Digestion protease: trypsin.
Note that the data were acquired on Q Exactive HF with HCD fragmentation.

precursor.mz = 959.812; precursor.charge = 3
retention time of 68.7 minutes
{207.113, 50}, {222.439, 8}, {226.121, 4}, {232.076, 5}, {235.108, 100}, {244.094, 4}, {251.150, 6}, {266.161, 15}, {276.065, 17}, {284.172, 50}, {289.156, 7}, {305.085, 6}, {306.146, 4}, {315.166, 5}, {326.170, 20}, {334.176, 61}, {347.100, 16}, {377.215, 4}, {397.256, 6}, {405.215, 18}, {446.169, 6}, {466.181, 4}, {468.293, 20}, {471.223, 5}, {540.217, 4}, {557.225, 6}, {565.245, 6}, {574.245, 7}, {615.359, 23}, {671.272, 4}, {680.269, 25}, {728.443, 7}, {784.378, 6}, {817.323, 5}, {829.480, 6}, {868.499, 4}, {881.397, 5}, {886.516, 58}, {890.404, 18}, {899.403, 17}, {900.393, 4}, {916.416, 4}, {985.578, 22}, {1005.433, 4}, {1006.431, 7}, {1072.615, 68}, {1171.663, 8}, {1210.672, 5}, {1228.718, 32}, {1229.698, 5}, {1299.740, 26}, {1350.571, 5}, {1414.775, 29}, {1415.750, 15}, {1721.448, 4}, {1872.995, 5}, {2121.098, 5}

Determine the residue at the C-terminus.
Lysine, i.e. K.

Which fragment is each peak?
y2 +HK	284.172
y3 +I	397.256
y4 +A	468.293
y5 +F	615.359
y6 +I	728.443
y7 +T	829.480
y8 +G	886.516
y9 +V	985.578
y10 +S	1072.615
y12 +GV	1228.718
y13 +A	1299.740
y14 +D	1414.775
y19	1872.995
b2 +YA	235.108
b3 +V	334.176
b4 +A	405.215
b5 +C[+57.0215]	565.245
b6 +D	680.269
b8 +PI	890.404
b9 +D	1005.433
b13	1350.571
y2-H2O	266.161
y8-H2O	868.499
a2	207.113
int. AC[+57.0215]	232.076
int. DAG	244.094
int. IH	251.150
int. C[+57.0215]D	276.065
int. SNL	315.166
int. DPI	326.170
int. AC[+57.0215]D	347.100
int. VAC[+57.0215]D	446.169

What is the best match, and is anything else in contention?
1. YAVAC[+57.0215]DPIDGSSNLDAGVSVGTIFAIHK 0.99

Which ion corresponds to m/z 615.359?
The ion at m/z 615.359 is y5, corresponding to the last 5 residues (FAIHK), charge 1+.